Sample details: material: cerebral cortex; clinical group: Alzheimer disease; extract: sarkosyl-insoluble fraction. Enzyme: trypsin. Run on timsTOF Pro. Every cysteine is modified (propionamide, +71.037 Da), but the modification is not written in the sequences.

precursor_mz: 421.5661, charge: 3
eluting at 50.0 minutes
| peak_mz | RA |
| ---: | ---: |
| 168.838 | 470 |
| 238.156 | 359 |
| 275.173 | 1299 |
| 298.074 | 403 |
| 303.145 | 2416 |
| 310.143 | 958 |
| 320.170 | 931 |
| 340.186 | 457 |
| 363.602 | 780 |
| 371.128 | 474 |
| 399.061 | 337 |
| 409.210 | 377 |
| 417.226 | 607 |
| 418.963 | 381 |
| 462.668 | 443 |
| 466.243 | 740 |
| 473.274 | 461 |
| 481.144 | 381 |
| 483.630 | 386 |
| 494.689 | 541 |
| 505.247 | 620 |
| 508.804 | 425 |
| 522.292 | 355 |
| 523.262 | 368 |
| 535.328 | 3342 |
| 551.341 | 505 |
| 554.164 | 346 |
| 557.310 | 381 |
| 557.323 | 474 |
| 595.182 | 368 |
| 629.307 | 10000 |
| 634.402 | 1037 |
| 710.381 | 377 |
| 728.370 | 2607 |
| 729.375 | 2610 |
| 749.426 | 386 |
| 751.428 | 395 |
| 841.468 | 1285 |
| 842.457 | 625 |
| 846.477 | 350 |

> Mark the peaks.
b5 629.307, y5 535.328, b6 728.370, b2-NH3 303.145, y3 275.173, b7 841.468, y6 634.402, int. PPD 310.143, b2 320.170, int. RPPD 466.243, b3 417.226, y7 749.426, int. PPDV 409.210, int. PPDVL 522.292, y8 846.477

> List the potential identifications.
YRPPDVLFGAK - near certain

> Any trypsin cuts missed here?
Count: 0.

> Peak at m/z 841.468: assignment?
mz=841.468; ion=b7; description=the first 7 residues (YRPPDVL), charge 1+